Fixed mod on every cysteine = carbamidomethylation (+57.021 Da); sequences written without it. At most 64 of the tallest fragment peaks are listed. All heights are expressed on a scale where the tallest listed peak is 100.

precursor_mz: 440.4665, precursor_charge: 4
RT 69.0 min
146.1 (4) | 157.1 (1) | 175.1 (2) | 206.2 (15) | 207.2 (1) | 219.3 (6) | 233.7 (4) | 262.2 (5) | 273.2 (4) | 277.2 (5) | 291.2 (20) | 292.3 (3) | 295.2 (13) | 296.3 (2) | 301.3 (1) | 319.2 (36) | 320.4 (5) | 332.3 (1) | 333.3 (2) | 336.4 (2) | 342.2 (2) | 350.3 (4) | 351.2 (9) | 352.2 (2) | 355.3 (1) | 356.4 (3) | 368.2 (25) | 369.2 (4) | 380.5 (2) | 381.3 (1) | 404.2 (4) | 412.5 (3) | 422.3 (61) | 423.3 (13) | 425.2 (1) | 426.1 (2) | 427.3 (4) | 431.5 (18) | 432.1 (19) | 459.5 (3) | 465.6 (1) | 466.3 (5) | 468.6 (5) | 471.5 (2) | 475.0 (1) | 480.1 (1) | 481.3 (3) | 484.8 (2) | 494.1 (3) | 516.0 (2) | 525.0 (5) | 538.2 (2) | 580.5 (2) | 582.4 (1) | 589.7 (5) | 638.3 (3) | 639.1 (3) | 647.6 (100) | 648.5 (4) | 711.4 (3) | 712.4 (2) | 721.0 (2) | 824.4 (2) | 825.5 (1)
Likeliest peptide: FRYDEIKPEDFGSR
Posterior probability: 99%
PTMs: none; Calculated monoisotopic mass: 1757.8373 Da; Precursor error: -0.2 ppm; Matched intensity: 41%; Bond coverage: 6 of 13; Source protein: Protein GTS1 (GTS1, P40956); Neutral mass: 1757.837 Da; Order taken from the database: F1-E5, I6-K7, P8-E9, S13-R14
Matched peaks: 262.2 -> y_2, 291.2 -> y_5(2+), 319.2 -> y_3, 404.2 -> y_7(2+), 432.1 -> b_10(3+), 466.3 -> y_4, 647.6 -> b_10(2+), 711.4 -> b_5, 712.4 -> b_5 M+1, 721.0 -> b_11(2+)

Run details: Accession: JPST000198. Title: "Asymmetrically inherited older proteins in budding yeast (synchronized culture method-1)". Organism: Saccharomyces cerevisiae. Recorded for this sample: material: mother cells; treatment: alpha-factor synchronization; time: one cell cycle after G1 release; fraction: fraction 5. The digesting enzyme was trypsin. What were the spectra measured on? LTQ Orbitrap. MS2 resolution: low (0.5 m/z tolerance).